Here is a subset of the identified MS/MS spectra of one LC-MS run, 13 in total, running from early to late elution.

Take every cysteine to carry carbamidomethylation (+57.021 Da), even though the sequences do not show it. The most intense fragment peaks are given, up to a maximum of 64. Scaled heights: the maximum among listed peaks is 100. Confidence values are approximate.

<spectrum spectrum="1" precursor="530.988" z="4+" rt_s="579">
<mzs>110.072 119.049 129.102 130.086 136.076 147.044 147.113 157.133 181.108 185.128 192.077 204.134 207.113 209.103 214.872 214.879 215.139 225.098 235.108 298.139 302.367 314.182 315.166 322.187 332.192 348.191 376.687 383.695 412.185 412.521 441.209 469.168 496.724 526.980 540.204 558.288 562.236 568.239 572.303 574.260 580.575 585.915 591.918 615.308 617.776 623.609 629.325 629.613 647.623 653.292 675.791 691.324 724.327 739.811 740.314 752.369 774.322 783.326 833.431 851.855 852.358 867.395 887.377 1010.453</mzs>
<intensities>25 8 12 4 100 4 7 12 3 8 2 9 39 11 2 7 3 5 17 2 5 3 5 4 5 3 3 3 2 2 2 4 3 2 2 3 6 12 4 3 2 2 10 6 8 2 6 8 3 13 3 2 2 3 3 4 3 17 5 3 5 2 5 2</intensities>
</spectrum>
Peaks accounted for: 110.072 is immonium H | 129.102 is y1-H2O | 130.086 is y1-NH3 | 136.076 is immonium Y | 147.113 is y1 | 157.133 is int. AI-CO | 181.108 is int. AH-CO | 185.128 is int. AI | 204.134 is y2 | 207.113 is a2 | 209.103 is int. AH | 225.098 is int. HS | 235.108 is b2 | 314.182 is y3-H2O | 315.166 is y3-NH3 | 322.187 is int. IAH | 332.192 is y3 | 348.191 is b3 | 376.687 is y7²⁺ | 412.185 is y11³⁺ | 412.521 is y11³⁺ iso1 | 469.168 is int. HSED | 496.724 is y9-H2O²⁺ | 558.288 is y5 | 568.239 is y15³⁺ | 574.260 is y10²⁺ | 591.918 is y16³⁺ | 615.308 is y6 | 617.776 is y11²⁺ | 629.613 is y17³⁺ | 653.292 is y18³⁺ | 739.811 is y13²⁺ | 740.314 is y13²⁺ iso1 | 752.369 is y7 | 774.322 is y14-H2O²⁺ | 783.326 is y14²⁺ | 851.855 is y15²⁺ | 852.358 is y15²⁺ iso1 | 867.395 is y8 | 1010.453 is y9
Ranking: {"YAIAHSEDSHE(me)DHGPEQGK": "high", "YAIAHSEDSHED(me)HGPEQGK": "very low"}
The site of the modification is ambiguous.
Bond coverage: 16 of 18; Measured neutral mass: 2119.923 Da

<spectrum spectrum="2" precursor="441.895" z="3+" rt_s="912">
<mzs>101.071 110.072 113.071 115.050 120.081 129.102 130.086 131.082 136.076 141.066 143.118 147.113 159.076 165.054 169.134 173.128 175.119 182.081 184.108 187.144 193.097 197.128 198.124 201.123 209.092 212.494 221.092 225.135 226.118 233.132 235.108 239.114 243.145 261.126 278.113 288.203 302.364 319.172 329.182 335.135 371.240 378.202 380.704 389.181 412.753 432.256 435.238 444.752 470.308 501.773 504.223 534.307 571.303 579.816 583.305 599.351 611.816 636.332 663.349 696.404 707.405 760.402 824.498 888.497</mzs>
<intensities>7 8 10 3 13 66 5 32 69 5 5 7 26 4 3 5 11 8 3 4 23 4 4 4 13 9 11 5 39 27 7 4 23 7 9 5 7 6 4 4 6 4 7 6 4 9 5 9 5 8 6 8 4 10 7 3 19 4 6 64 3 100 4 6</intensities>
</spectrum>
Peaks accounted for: 131.082 is a2 | 136.076 is immonium Y | 141.066 is b2-H2O | 159.076 is b2 | 175.119 is y1 | 288.203 is y2 | 335.135 is int. GYN | 371.240 is y3-CH4SO | 380.704 is y6²⁺ | 412.753 is y7-CH4SO²⁺ | 435.238 is y3 | 444.752 is y7²⁺ | 470.308 is y4-CH4SO | 501.773 is y8²⁺ | 534.307 is y4 | 579.816 is y10-CH4SO²⁺ | 583.305 is y9²⁺ | 599.351 is y5-CH4SO | 611.816 is y10²⁺ | 663.349 is y5 | 696.404 is y6-CH4SO | 760.402 is y6 | 824.498 is y7-CH4SO | 888.497 is y7
Ranking: {"TGYNKPEVM(ox)LR": "very high"}
Bond coverage: 10 of 10; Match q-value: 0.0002; Measured neutral mass: 1322.663 Da

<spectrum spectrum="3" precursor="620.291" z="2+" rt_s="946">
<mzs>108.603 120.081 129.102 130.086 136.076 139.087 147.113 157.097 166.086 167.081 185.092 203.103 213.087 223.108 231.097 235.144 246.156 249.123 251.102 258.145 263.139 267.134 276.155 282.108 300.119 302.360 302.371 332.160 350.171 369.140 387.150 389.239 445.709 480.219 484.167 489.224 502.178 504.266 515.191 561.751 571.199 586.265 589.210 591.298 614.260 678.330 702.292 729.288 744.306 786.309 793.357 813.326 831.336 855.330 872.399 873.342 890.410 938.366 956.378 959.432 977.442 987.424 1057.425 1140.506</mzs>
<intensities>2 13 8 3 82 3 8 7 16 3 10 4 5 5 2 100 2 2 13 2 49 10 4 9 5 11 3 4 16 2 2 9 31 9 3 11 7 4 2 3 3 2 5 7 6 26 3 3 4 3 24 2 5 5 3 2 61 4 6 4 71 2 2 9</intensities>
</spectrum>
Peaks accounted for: 129.102 is y1-H2O | 130.086 is y1-NH3 | 136.076 is immonium Y | 147.113 is y1 | 157.097 is int. SP-CO | 167.081 is int. SP-H2O | 185.092 is int. SP | 213.087 is int. PD | 223.108 is int. YS-CO | 235.144 is a2 | 251.102 is int. YS | 258.145 is y2-H2O | 263.139 is b2 | 276.155 is y2 | 282.108 is int. SPD-H2O | 300.119 is int. SPD | 332.160 is b3-H2O | 350.171 is b3 | 387.150 is int. SPDS | 389.239 is y3 | 445.709 is y8²⁺ | 480.219 is y9-H2O²⁺ | 489.224 is y9²⁺ | 502.178 is int. PDSSD | 504.266 is y4 | 561.751 is y10-H2O²⁺ | 591.298 is y5 | 678.330 is y6 | 793.357 is y7 | 872.399 is y8-H2O | 890.410 is y8 | 959.432 is y9-H2O | 977.442 is y9 | 1140.506 is y10
Ranking: {"VYSPDSSDLEK": "very high"}
Bond coverage: 10 of 10; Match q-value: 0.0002; Measured neutral mass: 1238.567 Da

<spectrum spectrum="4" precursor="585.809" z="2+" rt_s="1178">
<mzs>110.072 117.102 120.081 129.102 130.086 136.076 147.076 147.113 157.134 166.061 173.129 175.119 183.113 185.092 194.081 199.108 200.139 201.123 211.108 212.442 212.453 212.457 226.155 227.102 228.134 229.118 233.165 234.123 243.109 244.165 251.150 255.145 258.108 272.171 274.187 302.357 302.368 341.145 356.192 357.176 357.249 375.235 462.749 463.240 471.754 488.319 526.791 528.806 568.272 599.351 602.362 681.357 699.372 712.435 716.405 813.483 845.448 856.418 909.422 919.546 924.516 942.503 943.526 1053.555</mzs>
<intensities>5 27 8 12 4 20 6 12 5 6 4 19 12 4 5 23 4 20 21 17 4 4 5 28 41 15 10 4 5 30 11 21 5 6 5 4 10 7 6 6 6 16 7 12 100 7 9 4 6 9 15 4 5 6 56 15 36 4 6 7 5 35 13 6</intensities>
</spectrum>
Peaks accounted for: 175.119 is y1 | 199.108 is int. PE-CO | 200.139 is int. NL-CO | 201.123 is a2 | 211.108 is b2-H2O | 227.102 is int. PE | 228.134 is int. NL | 229.118 is b2 | 274.187 is y2 | 341.145 is int. PEN | 375.235 is y3 | 462.749 is y8-H2O²⁺ | 463.240 is y8-NH3²⁺ | 471.754 is y8²⁺ | 488.319 is y4 | 568.272 is int. PENNL | 602.362 is y5 | 699.372 is y6-NH3 | 716.405 is y6 | 845.448 is y7 | 942.503 is y8
Ranking: {"LDPENNLTVR": "very high"}
Bond coverage: 8 of 9; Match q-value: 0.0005; Measured neutral mass: 1169.603 Da

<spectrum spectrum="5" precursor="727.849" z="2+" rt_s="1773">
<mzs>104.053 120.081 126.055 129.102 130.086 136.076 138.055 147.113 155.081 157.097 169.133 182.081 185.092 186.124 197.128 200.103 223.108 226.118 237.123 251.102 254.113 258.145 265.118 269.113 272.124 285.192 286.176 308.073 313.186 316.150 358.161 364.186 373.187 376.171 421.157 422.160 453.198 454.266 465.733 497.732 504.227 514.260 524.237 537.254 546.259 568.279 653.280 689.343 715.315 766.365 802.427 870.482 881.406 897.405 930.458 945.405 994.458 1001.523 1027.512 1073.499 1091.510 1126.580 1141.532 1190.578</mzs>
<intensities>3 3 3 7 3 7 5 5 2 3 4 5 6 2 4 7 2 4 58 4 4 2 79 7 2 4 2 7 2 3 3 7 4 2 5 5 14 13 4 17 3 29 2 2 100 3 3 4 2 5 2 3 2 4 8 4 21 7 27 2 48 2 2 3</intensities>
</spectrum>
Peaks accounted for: 104.053 is immonium M | 129.102 is y1-H2O | 130.086 is y1-NH3 | 136.076 is immonium Y | 147.113 is y1 | 169.133 is int. VP-CO | 197.128 is int. VP | 237.123 is a2 | 258.145 is y2-H2O | 265.118 is b2 | 364.186 is b3 | 465.733 is y8-CH4SO²⁺ | 497.732 is y8²⁺ | 514.260 is y9-CH4SO²⁺ | 524.237 is y4 | 537.254 is y9-H2O²⁺ | 546.259 is y9²⁺ | 568.279 is int. PPMLE | 653.280 is y5 | 715.315 is int. PPMLEM(ox) | 766.365 is y6 | 897.405 is y7 | 930.458 is y8-CH4SO | 994.458 is y8 | 1027.512 is y9-CH4SO | 1073.499 is y9-H2O | 1091.510 is y9 | 1126.580 is y10-CH4SO | 1190.578 is y10
Ranking: {"TYVPPMLEM(ox)TEK": "very high"}
Bond coverage: 8 of 11; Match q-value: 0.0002; Measured neutral mass: 1453.683 Da

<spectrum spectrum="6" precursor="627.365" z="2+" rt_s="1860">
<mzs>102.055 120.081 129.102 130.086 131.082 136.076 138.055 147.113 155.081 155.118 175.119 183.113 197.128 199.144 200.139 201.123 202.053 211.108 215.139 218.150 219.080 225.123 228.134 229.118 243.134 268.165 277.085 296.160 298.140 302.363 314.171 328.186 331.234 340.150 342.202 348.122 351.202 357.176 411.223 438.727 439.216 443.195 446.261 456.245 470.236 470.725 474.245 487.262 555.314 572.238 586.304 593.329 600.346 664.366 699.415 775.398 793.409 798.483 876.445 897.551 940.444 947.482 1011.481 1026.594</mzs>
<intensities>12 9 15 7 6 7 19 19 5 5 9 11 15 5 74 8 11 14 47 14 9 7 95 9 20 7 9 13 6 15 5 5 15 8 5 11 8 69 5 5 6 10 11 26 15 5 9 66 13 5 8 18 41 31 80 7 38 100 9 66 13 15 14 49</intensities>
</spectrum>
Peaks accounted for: 102.055 is immonium E | 175.119 is y1 | 199.144 is int. VV | 200.139 is a2 | 201.123 is int. EV-CO | 211.108 is b2-NH3 | 215.139 is int. LE-CO | 225.123 is int. LE-H2O | 228.134 is b2 | 229.118 is int. EV | 243.134 is int. LE | 328.186 is int. EVV | 340.150 is b3-NH3 | 342.202 is int. LEV | 357.176 is b3 | 439.216 is b4-NH3 | 456.245 is b4 | 470.236 is y4-NH3 | 487.262 is y4 | 555.314 is b5 | 600.346 is y5 | 699.415 is y6 | 798.483 is y7 | 897.551 is y8 | 1026.594 is y9
Ranking: {"NLEVVVIPTNR": "very high"}
Bond coverage: 7 of 10; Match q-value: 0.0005; Measured neutral mass: 1252.715 Da

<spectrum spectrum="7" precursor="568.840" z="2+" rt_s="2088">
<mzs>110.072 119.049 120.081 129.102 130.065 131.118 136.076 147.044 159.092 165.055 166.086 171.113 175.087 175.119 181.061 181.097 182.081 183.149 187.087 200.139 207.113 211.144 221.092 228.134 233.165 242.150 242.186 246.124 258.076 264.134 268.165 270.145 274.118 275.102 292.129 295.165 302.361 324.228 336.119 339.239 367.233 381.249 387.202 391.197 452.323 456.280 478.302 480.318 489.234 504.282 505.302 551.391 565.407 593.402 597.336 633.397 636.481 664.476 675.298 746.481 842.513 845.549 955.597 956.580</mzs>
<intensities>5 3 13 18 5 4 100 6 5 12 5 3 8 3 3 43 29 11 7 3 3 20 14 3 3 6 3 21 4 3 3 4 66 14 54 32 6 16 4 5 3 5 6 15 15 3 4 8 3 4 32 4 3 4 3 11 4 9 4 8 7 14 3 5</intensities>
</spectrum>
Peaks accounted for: 136.076 is immonium Y | 182.081 is y1 | 183.149 is int. PL-CO | 200.139 is int. QV-CO | 211.144 is int. PL | 228.134 is int. QV | 242.186 is int. IK | 264.134 is a2 | 274.118 is b2-H2O | 275.102 is b2-NH3 | 292.129 is b2 | 295.165 is y2 | 324.228 is int. PLI | 339.239 is int. IKP | 391.197 is b3 | 452.323 is int. IKPL | 478.302 is b8²⁺ | 504.282 is b4 | 505.302 is y4 | 633.397 is y5 | 746.481 is y6 | 842.513 is b7 | 845.549 is y7 | 955.597 is b8 | 956.580 is y8-NH3
Ranking: {"YQVIKPLIY": "very high"}
Bond coverage: 6 of 8; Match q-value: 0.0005; Measured neutral mass: 1135.665 Da

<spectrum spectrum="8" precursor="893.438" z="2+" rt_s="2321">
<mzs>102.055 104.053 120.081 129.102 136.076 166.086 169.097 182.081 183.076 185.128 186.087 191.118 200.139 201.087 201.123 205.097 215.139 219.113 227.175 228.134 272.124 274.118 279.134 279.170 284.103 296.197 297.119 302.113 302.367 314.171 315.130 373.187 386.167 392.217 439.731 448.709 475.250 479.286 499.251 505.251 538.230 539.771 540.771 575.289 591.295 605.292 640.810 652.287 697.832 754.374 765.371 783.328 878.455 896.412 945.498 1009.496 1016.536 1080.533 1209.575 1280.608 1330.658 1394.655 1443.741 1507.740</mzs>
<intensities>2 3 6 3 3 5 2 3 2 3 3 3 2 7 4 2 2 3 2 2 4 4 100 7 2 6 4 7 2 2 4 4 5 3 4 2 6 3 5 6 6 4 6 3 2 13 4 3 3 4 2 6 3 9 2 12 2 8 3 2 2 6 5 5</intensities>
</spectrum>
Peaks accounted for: 102.055 is immonium E | 104.053 is immonium M | 136.076 is immonium Y | 182.081 is y1 | 183.076 is int. AE-H2O | 185.128 is int. LA | 186.087 is int. AN | 200.139 is int. NI-CO | 201.087 is int. AE | 227.175 is int. LL | 228.134 is int. NI | 272.124 is int. AEA | 274.118 is a3 | 279.134 is y2 | 284.103 is b3-H2O | 297.119 is int. EAN-H2O | 302.113 is b3 | 314.171 is int. LAE | 315.130 is int. EAN | 386.167 is int. AEAN | 392.217 is y3 | 448.709 is b8²⁺ | 505.251 is b9²⁺ | 540.771 is b10²⁺ | 605.292 is b11²⁺ | 640.810 is b12²⁺ | 697.832 is b13²⁺ | 754.374 is b14²⁺ | 783.328 is b7 | 896.412 is b8 | 945.498 is b9-CH4SO | 1009.496 is b9 | 1016.536 is b10-CH4SO | 1080.533 is b10 | 1209.575 is b11 | 1280.608 is b12 | 1330.658 is b13-CH4SO | 1394.655 is b13 | 1443.741 is b14-CH4SO | 1507.740 is b14
Ranking: {"M(ox)PGHMNVLLAEANIPY": "high", "MPGHM(ox)NVLLAEANIPY": "very low"}
The site of the modification is ambiguous.
Bond coverage: 10 of 15; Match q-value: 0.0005; Measured neutral mass: 1784.861 Da

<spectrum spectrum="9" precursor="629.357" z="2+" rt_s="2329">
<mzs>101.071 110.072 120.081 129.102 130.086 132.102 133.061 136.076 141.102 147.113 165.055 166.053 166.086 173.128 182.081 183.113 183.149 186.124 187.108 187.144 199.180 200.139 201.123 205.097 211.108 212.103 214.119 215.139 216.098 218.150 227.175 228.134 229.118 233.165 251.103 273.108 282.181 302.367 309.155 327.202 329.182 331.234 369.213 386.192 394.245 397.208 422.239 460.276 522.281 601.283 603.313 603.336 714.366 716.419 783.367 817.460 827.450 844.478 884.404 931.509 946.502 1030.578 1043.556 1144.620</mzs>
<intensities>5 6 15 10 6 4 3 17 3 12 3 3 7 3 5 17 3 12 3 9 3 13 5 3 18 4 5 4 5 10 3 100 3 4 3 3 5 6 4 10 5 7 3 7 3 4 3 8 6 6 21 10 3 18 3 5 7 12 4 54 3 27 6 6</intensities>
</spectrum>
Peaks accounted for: 101.071 is immonium Q | 129.102 is y1-H2O | 130.086 is y1-NH3 | 147.113 is y1 | 186.124 is int. NV-CO | 187.108 is int. VS | 200.139 is a2 | 201.123 is y2-NH3 | 211.108 is b2-NH3 | 214.119 is int. NV | 216.098 is int. SQ | 218.150 is y2 | 228.134 is b2 | 273.108 is int. E(me)E | 327.202 is b3 | 329.182 is int. SQL | 331.234 is y3 | 386.192 is int. LE(me)E | 397.208 is b4-NH3 | 460.276 is y4 | 603.336 is y5 | 716.419 is y6 | 827.450 is y7-NH3 | 844.478 is y7 | 931.509 is y8 | 1030.578 is y9 | 1144.620 is y10
Ranking: {"LNVSQLE(me)EIAK": "high"}
Bond coverage: 10 of 10; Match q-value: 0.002; Measured neutral mass: 1256.699 Da

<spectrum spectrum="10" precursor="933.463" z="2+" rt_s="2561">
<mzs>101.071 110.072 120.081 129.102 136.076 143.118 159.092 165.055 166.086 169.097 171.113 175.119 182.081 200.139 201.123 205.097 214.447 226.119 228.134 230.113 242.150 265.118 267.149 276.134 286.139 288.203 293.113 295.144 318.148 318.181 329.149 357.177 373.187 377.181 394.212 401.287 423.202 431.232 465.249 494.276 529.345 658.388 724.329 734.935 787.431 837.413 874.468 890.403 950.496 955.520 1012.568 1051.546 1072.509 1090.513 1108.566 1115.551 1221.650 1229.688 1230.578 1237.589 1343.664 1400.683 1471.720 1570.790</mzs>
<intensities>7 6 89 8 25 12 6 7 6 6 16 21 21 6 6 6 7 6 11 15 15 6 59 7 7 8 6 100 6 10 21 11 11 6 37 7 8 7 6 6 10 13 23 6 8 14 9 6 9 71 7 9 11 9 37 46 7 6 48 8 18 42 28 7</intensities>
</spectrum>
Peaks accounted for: 101.071 is immonium Q | 120.081 is immonium F | 143.118 is int. VA-CO | 169.097 is int. PA | 171.113 is int. VA | 175.119 is y1 | 228.134 is int. VAG | 242.150 is int. QL | 267.149 is a2 | 286.139 is int. GLD | 288.203 is y2 | 295.144 is b2 | 318.181 is int. FVA | 357.177 is int. AGLD | 394.212 is b3 | 401.287 is y3 | 465.249 is b4 | 529.345 is y4 | 658.388 is y5 | 787.431 is y6 | 955.520 is y8 | 1115.551 is y9 | 1230.578 is y10 | 1343.664 is y11 | 1400.683 is y12 | 1471.720 is y13 | 1570.790 is y14
Ranking: {"FFVAGLDCPAEEQLIR at M+1": "high"}
Bond coverage: 13 of 15; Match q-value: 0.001; Measured neutral mass: 1864.911 Da (M+1 peak)

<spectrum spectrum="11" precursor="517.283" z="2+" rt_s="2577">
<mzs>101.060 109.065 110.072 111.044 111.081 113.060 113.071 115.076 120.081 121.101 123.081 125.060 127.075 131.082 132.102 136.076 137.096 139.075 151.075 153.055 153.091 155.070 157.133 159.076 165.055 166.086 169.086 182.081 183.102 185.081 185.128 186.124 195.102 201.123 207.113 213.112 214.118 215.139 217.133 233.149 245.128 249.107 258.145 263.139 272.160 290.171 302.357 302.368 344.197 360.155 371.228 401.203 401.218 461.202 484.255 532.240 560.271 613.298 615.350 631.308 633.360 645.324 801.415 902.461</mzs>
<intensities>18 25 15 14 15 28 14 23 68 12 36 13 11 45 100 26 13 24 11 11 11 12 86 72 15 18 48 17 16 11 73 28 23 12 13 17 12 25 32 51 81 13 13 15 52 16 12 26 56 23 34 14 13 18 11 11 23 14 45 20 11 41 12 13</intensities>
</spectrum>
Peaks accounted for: 120.081 is immonium F | 132.102 is y1 | 157.133 is a2 | 185.128 is b2 | 215.139 is y2-H2O | 233.149 is y2 | 258.145 is int. VGT | 272.160 is y3-H2O | 290.171 is y3 | 344.197 is int. PFV | 360.155 is int. DPF | 371.228 is y4-H2O | 401.203 is b4 | 401.218 is int. PFVG | 461.202 is int. TDPF | 615.350 is y6-H2O | 633.360 is y6 | 645.324 is b6 | 801.415 is b8 | 902.461 is b9
Ranking: {"IATDPFVGTL": "very high"}
Bond coverage: 6 of 9; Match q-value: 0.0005; Measured neutral mass: 1032.551 Da

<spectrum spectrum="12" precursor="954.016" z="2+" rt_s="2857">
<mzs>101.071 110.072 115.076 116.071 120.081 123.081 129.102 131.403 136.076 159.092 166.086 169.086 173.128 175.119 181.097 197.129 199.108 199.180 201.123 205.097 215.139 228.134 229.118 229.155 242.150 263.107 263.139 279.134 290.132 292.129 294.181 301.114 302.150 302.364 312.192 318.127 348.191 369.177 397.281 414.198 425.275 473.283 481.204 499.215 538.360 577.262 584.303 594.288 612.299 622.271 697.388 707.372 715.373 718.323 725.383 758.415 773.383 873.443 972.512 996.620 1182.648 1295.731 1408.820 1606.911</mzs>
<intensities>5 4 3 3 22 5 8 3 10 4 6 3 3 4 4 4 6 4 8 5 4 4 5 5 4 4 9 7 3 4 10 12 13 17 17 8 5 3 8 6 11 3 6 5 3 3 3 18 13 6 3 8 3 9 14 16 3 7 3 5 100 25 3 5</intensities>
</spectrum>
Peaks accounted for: 101.071 is immonium Q | 175.119 is y1 | 181.097 is int. PT-H2O | 197.129 is int. TI-H2O | 199.108 is int. PT | 201.123 is int. VE-CO | 215.139 is int. TI | 229.118 is int. VE | 294.181 is int. PTI-H2O | 301.114 is b3 | 312.192 is int. PTI | 425.275 is int. PTII | 473.283 is y4 | 481.204 is b5-H2O | 499.215 is b5 | 584.303 is a6 | 594.288 is b6-H2O | 612.299 is b6 | 697.388 is a7 | 707.372 is b7-H2O | 725.383 is b7 | 758.415 is y7 | 873.443 is y8 | 972.512 is y9 | 1182.648 is y11 | 1295.731 is y12 | 1408.820 is y13 | 1606.911 is y15
Ranking: {"N(deam)GQPTIIPLVDGVEIGQR": "high", "NGQ(deam)PTIIPLVDGVEIGQR": "very low"}
The site of the modification is ambiguous.
Bond coverage: 9 of 17; Measured neutral mass: 1906.017 Da

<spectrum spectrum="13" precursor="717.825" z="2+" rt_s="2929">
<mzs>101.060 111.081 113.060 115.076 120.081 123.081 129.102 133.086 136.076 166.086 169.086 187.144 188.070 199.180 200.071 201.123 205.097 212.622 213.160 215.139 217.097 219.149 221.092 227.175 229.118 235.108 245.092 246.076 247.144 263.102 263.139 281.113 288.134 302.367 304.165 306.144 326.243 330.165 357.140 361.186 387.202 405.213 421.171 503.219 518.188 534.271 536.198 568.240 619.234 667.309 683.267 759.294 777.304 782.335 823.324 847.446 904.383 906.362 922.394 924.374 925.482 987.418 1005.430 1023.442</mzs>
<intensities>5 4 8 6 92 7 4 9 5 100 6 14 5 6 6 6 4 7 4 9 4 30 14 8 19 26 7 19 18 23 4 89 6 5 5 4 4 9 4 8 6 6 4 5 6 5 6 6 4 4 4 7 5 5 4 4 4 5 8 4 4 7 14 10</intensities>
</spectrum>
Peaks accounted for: 120.081 is immonium F | 166.086 is y1 | 187.144 is int. TI-CO | 201.123 is int. ID-CO | 205.097 is int. FG | 215.139 is int. TI | 219.149 is a2 | 229.118 is int. ID | 247.144 is b2 | 263.102 is y2-H2O | 281.113 is y2 | 288.134 is int. FGT-H2O | 304.165 is b3 | 306.144 is int. FGT | 330.165 is int. TID | 387.202 is b4-H2O | 405.213 is b4 | 421.171 is int. GTFD | 534.271 is b5-H2O | 667.309 is b6 | 782.335 is b7 | 922.394 is b9-H2O | 1023.442 is b10-H2O
Ranking: {"VFGTFDDGTTIDF": "very high"}
Bond coverage: 7 of 12; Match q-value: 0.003; Measured neutral mass: 1433.635 Da

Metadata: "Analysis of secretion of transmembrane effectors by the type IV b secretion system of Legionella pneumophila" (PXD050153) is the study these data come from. The biological material was derived from Legionella pneumophila. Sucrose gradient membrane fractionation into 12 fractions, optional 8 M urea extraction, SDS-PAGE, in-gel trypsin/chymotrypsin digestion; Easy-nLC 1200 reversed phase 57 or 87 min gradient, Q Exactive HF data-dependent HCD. For digestion, trypsin was used. Peptide fragmentation: HCD.